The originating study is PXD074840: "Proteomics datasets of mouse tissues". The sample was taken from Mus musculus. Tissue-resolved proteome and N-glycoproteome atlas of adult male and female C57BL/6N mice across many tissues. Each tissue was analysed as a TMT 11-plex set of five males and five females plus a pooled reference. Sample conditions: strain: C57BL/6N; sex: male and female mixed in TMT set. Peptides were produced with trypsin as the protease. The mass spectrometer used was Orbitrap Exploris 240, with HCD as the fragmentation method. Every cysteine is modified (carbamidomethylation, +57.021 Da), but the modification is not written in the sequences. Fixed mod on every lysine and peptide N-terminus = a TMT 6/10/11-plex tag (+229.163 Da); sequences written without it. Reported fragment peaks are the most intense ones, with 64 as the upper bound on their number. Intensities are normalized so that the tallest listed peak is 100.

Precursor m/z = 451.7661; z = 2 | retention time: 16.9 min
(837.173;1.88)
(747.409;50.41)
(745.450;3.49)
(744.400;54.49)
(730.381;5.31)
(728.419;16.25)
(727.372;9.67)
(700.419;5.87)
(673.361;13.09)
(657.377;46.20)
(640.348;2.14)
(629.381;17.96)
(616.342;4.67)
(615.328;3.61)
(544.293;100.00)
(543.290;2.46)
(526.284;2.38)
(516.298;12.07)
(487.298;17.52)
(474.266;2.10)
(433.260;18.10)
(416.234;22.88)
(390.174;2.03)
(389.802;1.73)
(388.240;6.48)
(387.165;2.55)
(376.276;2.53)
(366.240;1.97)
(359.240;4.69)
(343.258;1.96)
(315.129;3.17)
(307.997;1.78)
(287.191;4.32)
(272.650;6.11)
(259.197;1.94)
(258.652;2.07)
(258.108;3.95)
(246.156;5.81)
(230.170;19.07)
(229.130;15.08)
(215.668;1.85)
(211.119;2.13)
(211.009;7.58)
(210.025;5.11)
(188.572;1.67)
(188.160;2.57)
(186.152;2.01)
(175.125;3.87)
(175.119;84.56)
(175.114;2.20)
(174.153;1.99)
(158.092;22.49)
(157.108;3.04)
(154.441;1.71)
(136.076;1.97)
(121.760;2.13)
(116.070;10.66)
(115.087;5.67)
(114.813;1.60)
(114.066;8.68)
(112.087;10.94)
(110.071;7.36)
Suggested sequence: GEVAAAR
Reliability: leaning, 70%
Other possibilities: n/a
Measured neutral mass: 901.518 Da
Fragment ions:
175.119,y1+
246.156,y2+
487.298,y5+
616.342,y6+
287.191,b1+
416.234,b2+
657.377,b5+
728.419,b6+
157.108,y1-H2O+
158.092,y1-NH3+
229.130,y2-NH3+
259.197,a1+
388.240,a2+
629.381,a5+
700.419,a6+
112.087,R-NH3 immonium
230.170,whole tag